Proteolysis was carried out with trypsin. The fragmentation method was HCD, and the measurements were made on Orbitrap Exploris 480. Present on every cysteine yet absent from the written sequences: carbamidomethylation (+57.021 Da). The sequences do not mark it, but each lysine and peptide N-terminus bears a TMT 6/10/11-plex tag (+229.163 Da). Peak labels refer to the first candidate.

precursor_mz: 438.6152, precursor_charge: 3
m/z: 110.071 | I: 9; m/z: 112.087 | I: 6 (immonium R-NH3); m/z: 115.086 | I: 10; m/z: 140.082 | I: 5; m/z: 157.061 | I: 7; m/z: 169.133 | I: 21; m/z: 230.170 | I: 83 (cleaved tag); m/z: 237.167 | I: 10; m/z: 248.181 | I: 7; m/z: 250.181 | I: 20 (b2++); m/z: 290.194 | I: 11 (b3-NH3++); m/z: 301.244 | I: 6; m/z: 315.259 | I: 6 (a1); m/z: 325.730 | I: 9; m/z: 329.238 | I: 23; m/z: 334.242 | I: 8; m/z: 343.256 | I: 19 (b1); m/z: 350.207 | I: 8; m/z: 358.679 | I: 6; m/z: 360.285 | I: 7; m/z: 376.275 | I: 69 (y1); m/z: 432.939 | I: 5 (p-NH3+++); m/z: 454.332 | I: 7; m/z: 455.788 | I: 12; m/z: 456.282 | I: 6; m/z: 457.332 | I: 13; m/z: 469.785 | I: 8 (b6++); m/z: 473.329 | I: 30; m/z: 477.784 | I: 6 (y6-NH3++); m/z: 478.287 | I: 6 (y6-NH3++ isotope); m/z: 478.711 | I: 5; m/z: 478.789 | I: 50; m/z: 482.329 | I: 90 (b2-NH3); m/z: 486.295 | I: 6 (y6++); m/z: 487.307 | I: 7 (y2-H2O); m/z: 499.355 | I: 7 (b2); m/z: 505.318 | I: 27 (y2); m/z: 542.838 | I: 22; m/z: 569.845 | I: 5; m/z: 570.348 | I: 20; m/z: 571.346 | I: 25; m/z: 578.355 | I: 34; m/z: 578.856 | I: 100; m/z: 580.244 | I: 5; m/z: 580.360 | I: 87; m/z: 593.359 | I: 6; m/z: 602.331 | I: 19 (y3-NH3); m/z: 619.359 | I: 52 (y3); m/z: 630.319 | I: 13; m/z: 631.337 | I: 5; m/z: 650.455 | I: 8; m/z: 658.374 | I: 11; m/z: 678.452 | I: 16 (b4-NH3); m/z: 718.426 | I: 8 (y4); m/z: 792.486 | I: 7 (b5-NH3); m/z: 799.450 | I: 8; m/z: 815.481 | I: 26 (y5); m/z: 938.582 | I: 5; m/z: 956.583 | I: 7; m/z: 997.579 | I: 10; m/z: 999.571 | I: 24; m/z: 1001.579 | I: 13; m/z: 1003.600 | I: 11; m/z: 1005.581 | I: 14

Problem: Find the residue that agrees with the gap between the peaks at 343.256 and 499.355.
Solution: The gap equals 156.099 and corresponds to arginine (R), which has a residue mass of 156.101.

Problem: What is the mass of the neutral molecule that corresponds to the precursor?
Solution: From (m/z − 1.00728) × 3 we get 1312.824 Da.

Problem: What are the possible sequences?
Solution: LRPVNEK - firm, 99%

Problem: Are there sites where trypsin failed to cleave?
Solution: No missed cleavages.

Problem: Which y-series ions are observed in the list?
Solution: y1, y2, y3, y4, y5 and y6.

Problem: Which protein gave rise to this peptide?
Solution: C3 and PZP-like alpha-2-macroglobulin domain-containing protein 8 (CPAMD8, Q8IZJ3), residues 156 to 162.